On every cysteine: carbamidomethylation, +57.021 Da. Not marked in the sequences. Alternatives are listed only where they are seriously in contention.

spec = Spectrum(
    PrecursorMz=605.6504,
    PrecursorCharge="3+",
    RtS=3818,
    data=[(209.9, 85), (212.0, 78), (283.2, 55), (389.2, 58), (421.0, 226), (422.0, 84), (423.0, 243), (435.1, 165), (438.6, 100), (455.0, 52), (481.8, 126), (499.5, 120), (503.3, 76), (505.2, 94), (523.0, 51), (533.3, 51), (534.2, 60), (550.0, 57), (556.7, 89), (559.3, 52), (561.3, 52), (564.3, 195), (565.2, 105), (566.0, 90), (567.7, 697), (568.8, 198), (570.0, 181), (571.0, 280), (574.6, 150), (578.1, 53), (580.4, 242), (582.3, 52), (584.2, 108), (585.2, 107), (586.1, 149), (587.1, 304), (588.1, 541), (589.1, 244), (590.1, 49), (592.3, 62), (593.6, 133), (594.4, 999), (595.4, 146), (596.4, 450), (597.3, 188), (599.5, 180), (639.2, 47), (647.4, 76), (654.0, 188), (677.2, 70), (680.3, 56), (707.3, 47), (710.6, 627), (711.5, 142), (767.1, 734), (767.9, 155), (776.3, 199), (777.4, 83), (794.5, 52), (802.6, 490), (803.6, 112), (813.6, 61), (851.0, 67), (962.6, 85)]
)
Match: NPALLDWEVKEEIMK
Assignment confidence: secure
Other candidates: none close
Modified residues: none
Calculated mass: 1813.9284 Da
Error: +0.5 ppm
Order not fixed by the main ion series: W7-V9, E11-K15
Ion assignments:
212.0	b2
283.2	b3
389.2	y6(2+)
567.7	y14(3+)
584.2	b10(2+)
596.4	y9(2+)
654.0	y10(2+)
710.6	y11(2+)
767.1	y12(2+)
802.6	y13(2+)
851.0	y14(2+)

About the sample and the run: Digestion of the proteins employed trypsin. Fragmentation | CID. Low-resolution MS/MS; allow 0.5 m/z on fragment masses.